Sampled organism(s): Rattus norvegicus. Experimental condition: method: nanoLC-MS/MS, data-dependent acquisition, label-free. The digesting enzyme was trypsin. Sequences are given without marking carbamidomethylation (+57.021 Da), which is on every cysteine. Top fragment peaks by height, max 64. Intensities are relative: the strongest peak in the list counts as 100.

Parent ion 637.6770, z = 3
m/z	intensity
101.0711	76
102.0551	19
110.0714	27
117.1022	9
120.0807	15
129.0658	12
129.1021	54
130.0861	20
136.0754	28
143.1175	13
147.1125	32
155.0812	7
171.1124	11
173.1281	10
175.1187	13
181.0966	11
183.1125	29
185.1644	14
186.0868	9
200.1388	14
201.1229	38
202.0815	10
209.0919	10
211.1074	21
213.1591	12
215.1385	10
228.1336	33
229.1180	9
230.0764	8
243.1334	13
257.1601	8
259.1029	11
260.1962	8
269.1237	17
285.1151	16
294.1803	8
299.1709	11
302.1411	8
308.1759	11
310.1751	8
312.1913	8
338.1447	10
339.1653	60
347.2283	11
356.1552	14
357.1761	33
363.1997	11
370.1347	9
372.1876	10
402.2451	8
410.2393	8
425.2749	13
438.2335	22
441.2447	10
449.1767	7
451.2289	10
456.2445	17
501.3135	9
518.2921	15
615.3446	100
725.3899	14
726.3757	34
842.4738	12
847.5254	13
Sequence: EVQVLESGGGLVQPGNSLK - 0.99
Precursor error: -0.9 ppm | Share of listed intensity explained: 71% | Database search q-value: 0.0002 | Observed mass: 1910.009 Da | Order not shown by the fragments: E1-V2, L5-L11, V12-Q13, G15-N16
Identified fragments:
101.0711: Q immonium
102.0551: a1
129.1021: y1-H2O
130.0861: y1-NH3
143.1175: int(GL-CO)
147.1125: y1
155.0812: int(PG)
171.1124: int(GL)
185.1644: int(VL-CO)
200.1388: int(VQ-CO)
201.1229: a2
202.0815: int(NS)
211.1074: b2-H2O
213.1591: int(VL)
215.1385: int(LE-CO)
228.1336: int(VQ)
229.1180: b2
243.1334: int(LE)
259.1029: int(GNS)
260.1962: y2
269.1237: int(PGN)
299.1709: y6-H2O++
308.1759: y6++
339.1653: b3-H2O
347.2283: y3
356.1552: int(PGNS)
357.1761: b3
363.1997: y7-H2O++
372.1876: int(GNSL)
438.2335: b4-H2O
456.2445: b4
518.2921: y5
615.3446: y6
725.3899: y7-H2O
726.3757: y7-NH3
842.4738: y8